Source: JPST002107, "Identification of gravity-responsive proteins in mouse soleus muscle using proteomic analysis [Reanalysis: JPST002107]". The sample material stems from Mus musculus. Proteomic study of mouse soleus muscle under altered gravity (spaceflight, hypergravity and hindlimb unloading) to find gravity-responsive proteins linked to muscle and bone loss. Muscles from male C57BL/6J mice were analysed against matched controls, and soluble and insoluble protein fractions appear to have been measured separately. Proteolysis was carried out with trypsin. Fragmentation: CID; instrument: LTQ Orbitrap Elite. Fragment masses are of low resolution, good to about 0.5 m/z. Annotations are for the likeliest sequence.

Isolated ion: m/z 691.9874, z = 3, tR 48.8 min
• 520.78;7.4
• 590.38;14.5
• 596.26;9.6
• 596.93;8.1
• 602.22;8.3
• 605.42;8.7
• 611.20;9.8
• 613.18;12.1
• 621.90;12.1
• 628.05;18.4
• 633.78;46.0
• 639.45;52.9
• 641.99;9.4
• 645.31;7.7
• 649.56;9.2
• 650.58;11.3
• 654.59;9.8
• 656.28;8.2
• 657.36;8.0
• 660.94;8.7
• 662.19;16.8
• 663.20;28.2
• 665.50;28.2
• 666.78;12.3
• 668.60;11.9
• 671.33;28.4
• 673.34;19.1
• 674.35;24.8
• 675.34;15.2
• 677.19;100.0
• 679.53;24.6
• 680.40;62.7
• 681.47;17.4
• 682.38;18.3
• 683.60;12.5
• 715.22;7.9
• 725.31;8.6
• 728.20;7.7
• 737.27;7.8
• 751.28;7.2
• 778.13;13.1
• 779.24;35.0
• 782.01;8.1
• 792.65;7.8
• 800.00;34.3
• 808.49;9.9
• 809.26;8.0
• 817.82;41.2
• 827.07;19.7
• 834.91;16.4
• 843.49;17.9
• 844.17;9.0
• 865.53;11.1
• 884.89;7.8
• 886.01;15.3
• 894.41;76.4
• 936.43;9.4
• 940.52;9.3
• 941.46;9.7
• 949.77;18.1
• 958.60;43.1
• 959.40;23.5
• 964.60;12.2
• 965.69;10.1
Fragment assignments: 894.41 y14^2, 680.40 y5, 639.45 y15^3, 633.78 b11^2, 958.60 y15^2, 779.24 y12^2, 827.07 b14^2, 843.49 y13^2, 681.47 y5 M+1, 964.60 b16^2, 621.90 y10^2, 808.49 y6, 884.89 y14-18^2, 520.78 y8^2
Peptide candidates:
1. SAETEK[Carbamidomethyl]EMATMKEEFQK (prob. 35%)
2. SAETEKE[Carbamidomethyl]MATMKEEFQK (prob. 15%)
3. SAETEKEM[Carbamidomethyl]ATMKEEFQK (prob. 10%)
4. SAETEKEMATMK[Carbamidomethyl]EEFQK (prob. 5%)
The doubt is over which residue is modified.
Observed mass: 2072.940 Da